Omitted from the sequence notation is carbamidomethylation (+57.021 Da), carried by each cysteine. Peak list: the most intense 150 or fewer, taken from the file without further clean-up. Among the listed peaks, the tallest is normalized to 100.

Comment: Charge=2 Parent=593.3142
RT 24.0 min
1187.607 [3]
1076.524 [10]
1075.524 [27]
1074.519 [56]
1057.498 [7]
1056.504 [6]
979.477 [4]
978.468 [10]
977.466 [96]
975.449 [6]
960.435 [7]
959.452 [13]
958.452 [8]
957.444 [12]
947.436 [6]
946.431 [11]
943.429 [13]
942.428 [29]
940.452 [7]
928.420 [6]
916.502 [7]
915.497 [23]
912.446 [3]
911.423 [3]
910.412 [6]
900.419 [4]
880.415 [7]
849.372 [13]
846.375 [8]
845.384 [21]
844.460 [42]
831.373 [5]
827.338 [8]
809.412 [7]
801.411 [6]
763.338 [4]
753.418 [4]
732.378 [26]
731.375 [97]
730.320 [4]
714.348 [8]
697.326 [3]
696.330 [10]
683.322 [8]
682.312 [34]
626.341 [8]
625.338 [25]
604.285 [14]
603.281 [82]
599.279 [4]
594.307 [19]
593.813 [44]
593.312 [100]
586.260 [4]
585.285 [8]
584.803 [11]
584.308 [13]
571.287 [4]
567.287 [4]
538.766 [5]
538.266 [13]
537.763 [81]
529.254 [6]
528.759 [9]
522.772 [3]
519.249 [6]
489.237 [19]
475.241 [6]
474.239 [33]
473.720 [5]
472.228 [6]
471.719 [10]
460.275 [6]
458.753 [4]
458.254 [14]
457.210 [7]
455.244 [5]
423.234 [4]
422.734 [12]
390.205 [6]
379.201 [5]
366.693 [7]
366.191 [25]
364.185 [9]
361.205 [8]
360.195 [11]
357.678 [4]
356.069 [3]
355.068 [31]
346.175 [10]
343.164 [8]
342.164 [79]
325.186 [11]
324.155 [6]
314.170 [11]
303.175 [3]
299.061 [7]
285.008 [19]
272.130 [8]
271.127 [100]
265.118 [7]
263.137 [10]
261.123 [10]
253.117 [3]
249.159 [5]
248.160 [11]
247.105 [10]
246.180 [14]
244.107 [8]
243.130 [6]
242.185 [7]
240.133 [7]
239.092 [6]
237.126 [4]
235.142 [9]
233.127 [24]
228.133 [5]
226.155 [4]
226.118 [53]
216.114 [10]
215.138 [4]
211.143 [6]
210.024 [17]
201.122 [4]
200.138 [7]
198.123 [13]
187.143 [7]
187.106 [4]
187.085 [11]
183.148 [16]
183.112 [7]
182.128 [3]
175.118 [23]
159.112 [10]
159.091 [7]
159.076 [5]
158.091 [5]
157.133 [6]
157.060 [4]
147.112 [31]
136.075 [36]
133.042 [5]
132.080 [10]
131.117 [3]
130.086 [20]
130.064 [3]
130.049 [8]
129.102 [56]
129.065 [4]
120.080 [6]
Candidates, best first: {"(fo)-LEALKENGGAR": "85%", "anything else": "15%"}
Monoisotopic mass: 1184.6150 Da
Cleavages seen: 9 of 10
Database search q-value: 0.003
Protein: Apolipoprotein A-I (APOA1, P02647)
Location: 202-212
Organism: Homo sapiens
Residues the ladder does not order: G9-A10
Explained peaks:
| m/z | ion |
|---|---|
| 593.312 | prec²⁺ |
| 271.127 | b2 |
| 731.375 | y7 |
| 603.281 | y6 |
| 342.164 | b3 |
| 593.813 | prec²⁺ 13C |
| 844.460 | y8 |
| 474.239 | y5 |
| 732.378 | y7 13C |
| 366.191 | y7²⁺ |
| 915.497 | y9 |
| 175.118 | y1 |
| 604.285 | y6 13C |
| 458.254 | y9²⁺ |
| 584.308 | prec-H2O²⁺ |
| 422.734 | y8²⁺ |
| 314.170 | a3 |
| 360.195 | y4 |
| 343.164 | b3 13C |
| 714.348 | y7-NH3 |
| 272.130 | b2 13C |
| 457.210 | y5-NH3 |
| 366.693 | y7²⁺ 13C |
| 916.502 | y9 13C |
| 324.155 | b3-H2O |
| 475.241 | y5 13C |
| 243.130 | a2 |
| 158.091 | y1-NH3 |
| 455.244 | b4 |
| 458.753 | y9²⁺ 13C |
| 586.260 | y6-NH3 |
| 357.678 | y7-NH3²⁺ |
| 423.234 | y8²⁺ 13C |
| 253.117 | b2-H2O |
| 522.772 | y10²⁺ |
| 303.175 | y3 |

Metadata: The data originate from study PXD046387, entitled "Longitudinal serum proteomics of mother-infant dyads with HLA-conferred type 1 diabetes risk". Sampled organism(s): Homo sapiens. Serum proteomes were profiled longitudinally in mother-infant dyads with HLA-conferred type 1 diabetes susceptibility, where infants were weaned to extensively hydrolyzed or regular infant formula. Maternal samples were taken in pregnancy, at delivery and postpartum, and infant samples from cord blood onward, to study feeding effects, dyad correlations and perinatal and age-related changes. Conditions of this sample: material: serum; clinical group: HLA-conferred type 1 diabetes risk; time: time of delivery. Digestion enzyme: trypsin. Recorded with HCD fragmentation (instrument: Q Exactive HF).